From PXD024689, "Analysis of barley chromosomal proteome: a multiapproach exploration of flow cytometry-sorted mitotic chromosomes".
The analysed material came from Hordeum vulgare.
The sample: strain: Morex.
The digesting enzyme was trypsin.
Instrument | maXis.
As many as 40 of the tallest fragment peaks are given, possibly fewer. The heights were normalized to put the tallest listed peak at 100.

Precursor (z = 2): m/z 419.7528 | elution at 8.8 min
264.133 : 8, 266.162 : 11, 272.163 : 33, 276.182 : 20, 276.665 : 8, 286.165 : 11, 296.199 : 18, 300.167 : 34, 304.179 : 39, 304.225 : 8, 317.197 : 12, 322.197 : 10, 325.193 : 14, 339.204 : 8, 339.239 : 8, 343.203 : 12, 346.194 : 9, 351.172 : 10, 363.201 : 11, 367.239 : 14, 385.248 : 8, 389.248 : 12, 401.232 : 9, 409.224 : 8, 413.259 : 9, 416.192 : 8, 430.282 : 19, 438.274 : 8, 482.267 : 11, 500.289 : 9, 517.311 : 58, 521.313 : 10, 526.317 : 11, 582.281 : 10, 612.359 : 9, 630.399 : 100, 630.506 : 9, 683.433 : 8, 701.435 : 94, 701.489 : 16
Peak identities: 317.197 [y3 +AAR], 430.282 [y4 +L], 517.311 [y5 +S], 630.399 [y6 +L], 701.435 [y7 +A], 409.224 [b4], 300.167 [y3-NH3], 413.259 [y4-NH3], 500.289 [y5-NH3], 683.433 [y7-H2O], 304.179 [b3-H2O], 272.163 [int(ALS)], 343.203 [int(SLAA)], 385.248 [int(ALSL)]
Putative peptide: HALSLAAR
Reliability: 99%
PTMs: none; Backbone bonds with an ion: 5 of 7; Organism: Hordeum vulgare; Neutral mass: 837.491 Da